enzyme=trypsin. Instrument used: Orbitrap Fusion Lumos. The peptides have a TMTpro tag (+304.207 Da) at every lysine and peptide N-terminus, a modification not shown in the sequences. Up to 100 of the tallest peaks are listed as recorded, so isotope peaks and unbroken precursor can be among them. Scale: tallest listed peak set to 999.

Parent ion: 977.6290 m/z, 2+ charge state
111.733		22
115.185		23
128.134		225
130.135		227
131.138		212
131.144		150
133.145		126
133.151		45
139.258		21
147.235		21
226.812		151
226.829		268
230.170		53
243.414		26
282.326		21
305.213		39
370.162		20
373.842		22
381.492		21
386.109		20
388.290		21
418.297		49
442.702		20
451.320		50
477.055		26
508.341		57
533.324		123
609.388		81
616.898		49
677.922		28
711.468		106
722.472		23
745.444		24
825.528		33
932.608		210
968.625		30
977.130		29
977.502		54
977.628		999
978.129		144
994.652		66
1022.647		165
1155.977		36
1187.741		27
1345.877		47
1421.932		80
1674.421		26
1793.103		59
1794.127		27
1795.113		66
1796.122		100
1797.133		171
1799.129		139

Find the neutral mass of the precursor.
The m/z less the proton mass (1.00728), all multiplied by 2, is 1953.243 Da.

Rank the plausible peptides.
LDGKPLLTGK [0.99]

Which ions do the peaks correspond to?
[(128.134, "tag reporter"), (130.135, "tag reporter"), (131.138, "tag reporter"), (131.144, "tag reporter"), (133.145, "tag reporter"), (133.151, "tag reporter"), (305.213, "whole tag"), (418.297, "b1"), (451.320, "y1"), (508.341, "y2"), (533.324, "b2"), (609.388, "y3"), (616.898, "b6^2"), (711.468, "y8^2"), (722.472, "y4"), (932.608, "y6"), (968.625, "prec-H2O^2"), (977.628, "prec^2"), (978.129, "prec^2 M+1"), (994.652, "a4"), (1022.647, "b4"), (1345.877, "b7"), (1421.932, "y8")]

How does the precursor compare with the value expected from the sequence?
Using the theoretical m/z of 977.6295, one obtains an error of -0.5 ppm.